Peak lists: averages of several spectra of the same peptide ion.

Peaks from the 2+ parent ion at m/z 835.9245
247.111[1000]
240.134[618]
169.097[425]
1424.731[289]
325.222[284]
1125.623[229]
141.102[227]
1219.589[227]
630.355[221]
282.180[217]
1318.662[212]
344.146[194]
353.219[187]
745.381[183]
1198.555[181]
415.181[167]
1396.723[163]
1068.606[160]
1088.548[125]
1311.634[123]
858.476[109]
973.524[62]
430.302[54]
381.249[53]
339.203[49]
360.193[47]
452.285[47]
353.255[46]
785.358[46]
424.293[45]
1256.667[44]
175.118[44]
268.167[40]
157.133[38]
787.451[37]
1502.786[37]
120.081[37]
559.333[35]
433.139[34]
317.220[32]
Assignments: [(175.12, "y1 +R"), (630.36, "y6"), (745.38, "y7 +N(deam)"), (858.48, "y8 +I"), (1068.61, "y10 +PL"), (1125.62, "y11 +G"), (1256.67, "y12 +M"), (344.15, "b3 +N(deam)DI"), (415.18, "b4 +A"), (268.17, "internal-GPL"), (381.25, "internal-GPLI")]
Sequences that fit: {"N(deam)DIAMGPLIN(deam)AAALER": "99%"}
Modified residues: deamidation on N1 and deamidation on N10
Cleavages seen: 8 of 15
Protein match: Lactaldehyde dehydrogenase (aldA, P25553)
Protein positions: 321-336
Protein's organism: Escherichia coli

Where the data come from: Sampled organism(s): Escherichia coli. Which fragmentation method? HCD.